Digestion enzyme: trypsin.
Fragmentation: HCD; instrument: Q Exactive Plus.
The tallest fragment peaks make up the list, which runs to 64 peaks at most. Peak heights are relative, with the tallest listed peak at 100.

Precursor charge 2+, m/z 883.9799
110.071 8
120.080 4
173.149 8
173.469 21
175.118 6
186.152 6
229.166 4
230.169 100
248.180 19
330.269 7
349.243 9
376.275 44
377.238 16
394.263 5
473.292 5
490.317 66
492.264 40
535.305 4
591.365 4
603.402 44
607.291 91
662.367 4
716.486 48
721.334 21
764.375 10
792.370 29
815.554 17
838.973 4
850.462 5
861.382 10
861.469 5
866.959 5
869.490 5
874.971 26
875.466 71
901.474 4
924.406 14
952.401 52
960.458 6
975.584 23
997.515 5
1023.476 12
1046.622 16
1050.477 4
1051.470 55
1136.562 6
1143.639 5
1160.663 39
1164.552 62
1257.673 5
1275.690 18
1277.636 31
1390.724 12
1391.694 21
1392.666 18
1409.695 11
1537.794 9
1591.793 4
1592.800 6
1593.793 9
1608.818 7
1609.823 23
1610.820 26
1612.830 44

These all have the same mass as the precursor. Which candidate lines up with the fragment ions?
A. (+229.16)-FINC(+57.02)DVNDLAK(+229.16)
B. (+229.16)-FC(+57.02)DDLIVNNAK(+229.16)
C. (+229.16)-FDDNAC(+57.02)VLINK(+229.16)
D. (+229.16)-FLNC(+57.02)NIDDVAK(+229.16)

Choice C ((+229.16)-FDDNAC(+57.02)VLINK(+229.16)). Ion matches (b and y): 6 for A, 4 for B, 19 for C and 6 for D.

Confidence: very strong, 99%
Labelled peaks: imm(F) at 120.080, tag ion at 230.169, a1 at 349.243, y1 at 376.275, b1 at 377.238, y2-NH3 at 473.292, y2 at 490.317, b2 at 492.264, y3 at 603.402, b3 at 607.291, y4 at 716.486, b4 at 721.334, a5 at 764.375, b5 at 792.370, y5 at 815.554, p-H2O^2 at 874.971, p-NH3^2 at 875.466, a6 at 924.406, b6 at 952.401, y6 at 975.584, a7 at 1023.476, y7 at 1046.622, b7 at 1051.470, a8 at 1136.562, y8-NH3 at 1143.639, y8 at 1160.663, b8 at 1164.552, y9-H2O at 1257.673, y9 at 1275.690, b9 at 1277.636, y10 at 1390.724